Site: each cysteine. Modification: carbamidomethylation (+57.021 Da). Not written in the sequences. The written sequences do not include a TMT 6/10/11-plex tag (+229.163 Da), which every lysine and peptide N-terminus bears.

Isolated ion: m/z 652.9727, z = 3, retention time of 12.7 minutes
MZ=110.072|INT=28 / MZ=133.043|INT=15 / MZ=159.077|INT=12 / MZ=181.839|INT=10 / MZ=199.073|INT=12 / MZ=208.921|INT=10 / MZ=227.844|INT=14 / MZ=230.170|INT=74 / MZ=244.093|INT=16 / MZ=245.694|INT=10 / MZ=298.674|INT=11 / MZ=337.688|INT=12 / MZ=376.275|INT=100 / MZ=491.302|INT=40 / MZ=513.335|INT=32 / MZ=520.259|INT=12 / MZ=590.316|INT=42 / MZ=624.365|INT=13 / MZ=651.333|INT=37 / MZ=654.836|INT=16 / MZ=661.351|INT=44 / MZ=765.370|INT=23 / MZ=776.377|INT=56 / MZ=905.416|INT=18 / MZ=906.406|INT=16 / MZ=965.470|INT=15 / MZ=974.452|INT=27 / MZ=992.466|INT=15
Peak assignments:
m/z 133.043: imm C(cam)
m/z 159.077: internal-SA
m/z 230.170: cleaved tag
m/z 244.093: internal-EN
m/z 376.275: y1
m/z 491.302: y2
m/z 590.316: b3
m/z 651.333: y3
m/z 661.351: b4
m/z 765.370: y4
m/z 776.377: b5
m/z 905.416: b6
m/z 965.470: y6
m/z 974.452: b7-H2O
m/z 992.466: b7
Match: TCVADESAENCDK
Match confidence: almost certain
Other possibilities: n/a
Mods: only the fixed ones; Molecular formula: C72[13C]8H131N19[15N]2O31S2; Theoretical neutral mass: 1955.8970 Da; Explained intensity: 73%; Bonds covered: 9 of 12; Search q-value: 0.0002; Protein: Albumin (ALB, P02768); Precursor neutral mass: 1955.896 Da

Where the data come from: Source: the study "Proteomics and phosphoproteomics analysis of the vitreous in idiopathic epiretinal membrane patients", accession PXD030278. Sample organism: Homo sapiens. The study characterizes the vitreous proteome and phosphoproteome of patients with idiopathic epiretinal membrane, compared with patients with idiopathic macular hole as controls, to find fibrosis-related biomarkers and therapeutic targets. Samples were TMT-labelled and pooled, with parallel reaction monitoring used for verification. Sample conditions: material: vitreous humor. Digestion: trypsin. Note that the data were acquired on Orbitrap Exploris 480 with HCD fragmentation.